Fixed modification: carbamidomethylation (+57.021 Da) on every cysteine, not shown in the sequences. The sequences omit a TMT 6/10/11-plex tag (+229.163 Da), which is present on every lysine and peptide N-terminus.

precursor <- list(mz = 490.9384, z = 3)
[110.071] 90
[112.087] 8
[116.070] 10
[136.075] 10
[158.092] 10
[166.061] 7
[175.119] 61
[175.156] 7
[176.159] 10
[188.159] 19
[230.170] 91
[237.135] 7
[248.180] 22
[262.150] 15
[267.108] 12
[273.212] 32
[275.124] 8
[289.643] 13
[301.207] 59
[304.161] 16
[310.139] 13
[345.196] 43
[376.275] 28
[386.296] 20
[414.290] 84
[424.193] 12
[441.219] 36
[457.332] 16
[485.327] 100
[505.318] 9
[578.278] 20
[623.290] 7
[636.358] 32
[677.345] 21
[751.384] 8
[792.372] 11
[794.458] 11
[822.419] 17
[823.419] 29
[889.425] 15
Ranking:
1) ALAPPDVHHER (99%)
Mods: only the fixed ones | Theoretical neutral mass: 1469.7942 Da | Error: -0.6 ppm | Intensity explained: 74% | Protein match: Zinc transporter 7 (SLC30A7, Q8NEW0) | Position in protein: 130-140 | Precursor neutral mass: 1469.793 Da
Peak annotations:
b3	485.327
whole tag	230.170
imm. H	110.071
b2	414.290
y1	175.119
b1	301.207
y3	441.219
a1	273.212
y5	677.345
y4	578.278
a2	386.296
y2	304.161
a3	457.332
y7	889.425
y4++	289.643
internal-PPD	310.139
y3-NH3	424.193
internal-HE	267.108
b6	794.458
y6	792.372
y1-NH3	158.092
imm. R-NH3	112.087
internal-HH	275.124
internal-VH	237.135

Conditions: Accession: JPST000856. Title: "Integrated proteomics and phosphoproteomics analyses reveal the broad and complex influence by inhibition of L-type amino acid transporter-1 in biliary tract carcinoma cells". Species of origin: Homo sapiens. Sample details: strain: KKU-213; material: biliary tract cancer cells; extract: whole proteome. Enzymatic digestion was performed using trypsin. Measurements were performed with Q Exactive as the instrument.